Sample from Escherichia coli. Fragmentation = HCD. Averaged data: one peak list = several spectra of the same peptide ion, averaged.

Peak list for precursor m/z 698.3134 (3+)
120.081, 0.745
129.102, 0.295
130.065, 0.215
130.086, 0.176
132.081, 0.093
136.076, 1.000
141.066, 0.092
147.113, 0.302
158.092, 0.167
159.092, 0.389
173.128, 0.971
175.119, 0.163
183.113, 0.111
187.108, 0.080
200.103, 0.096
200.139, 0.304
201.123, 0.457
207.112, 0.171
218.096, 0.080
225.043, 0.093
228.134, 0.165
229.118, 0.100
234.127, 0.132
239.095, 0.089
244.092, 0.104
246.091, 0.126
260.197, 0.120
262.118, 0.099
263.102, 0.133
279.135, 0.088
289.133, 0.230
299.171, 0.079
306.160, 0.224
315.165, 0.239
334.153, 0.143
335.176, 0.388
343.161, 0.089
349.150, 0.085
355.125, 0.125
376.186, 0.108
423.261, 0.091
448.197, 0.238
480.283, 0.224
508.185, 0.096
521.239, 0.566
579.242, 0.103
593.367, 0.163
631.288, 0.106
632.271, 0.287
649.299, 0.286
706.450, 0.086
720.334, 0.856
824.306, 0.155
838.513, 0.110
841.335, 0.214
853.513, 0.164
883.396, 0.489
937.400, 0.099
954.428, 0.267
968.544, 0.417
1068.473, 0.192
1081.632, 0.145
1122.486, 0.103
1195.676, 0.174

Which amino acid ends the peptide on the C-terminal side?
Lysine, symbol K.

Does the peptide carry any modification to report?
None to report.

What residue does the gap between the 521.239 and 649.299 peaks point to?
Delta = 128.060; match: glutamine (Q) (residue mass 128.059).

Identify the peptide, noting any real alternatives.
WFNMFDLANAYAQGEGMK
Estimated confidence: near certain
Could also be: none

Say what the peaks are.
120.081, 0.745 immonium F
129.102, 0.295 y1-H2O
130.065, 0.215 ?
130.086, 0.176 y1-NH3
132.081, 0.093 ?
136.076, 1.000 immonium Y
141.066, 0.092 ?
147.113, 0.302 y1
158.092, 0.167 ?
159.092, 0.389 immonium W
173.128, 0.971 ?
175.119, 0.163 ?
183.113, 0.111 ?
187.108, 0.080 ?
200.103, 0.096 internal AQ
200.139, 0.304 ?
201.123, 0.457 internal DL-CO
207.112, 0.171 ?
218.096, 0.080 internal NM-CO
225.043, 0.093 ?
228.134, 0.165 ?
229.118, 0.100 internal DL
234.127, 0.132 internal FN-CO
239.095, 0.089 ?
244.092, 0.104 internal GEG
246.091, 0.126 internal NM
260.197, 0.120 ?
262.118, 0.099 internal FN
263.102, 0.133 internal FD
279.135, 0.088 ?
289.133, 0.230 ?
299.171, 0.079 internal LAN
306.160, 0.224 a2
315.165, 0.239 ?
334.153, 0.143 b2
335.176, 0.388 y3
343.161, 0.089 ?
349.150, 0.085 internal NAY
355.125, 0.125 ?
376.186, 0.108 internal FDL
423.261, 0.091 ?
448.197, 0.238 b3
480.283, 0.224 ?
508.185, 0.096 internal NMFD
521.239, 0.566 y5
579.242, 0.103 b4
593.367, 0.163 ?
631.288, 0.106 y6-H2O
632.271, 0.287 y6-NH3
649.299, 0.286 y6
706.450, 0.086 ?
720.334, 0.856 y7
824.306, 0.155 b6-NH3
838.513, 0.110 ?
841.335, 0.214 b6
853.513, 0.164 ?
883.396, 0.489 y8
937.400, 0.099 b7-NH3
954.428, 0.267 b7
968.544, 0.417 ?
1068.473, 0.192 y10
1081.632, 0.145 ?
1122.486, 0.103 b9-NH3
1195.676, 0.174 ?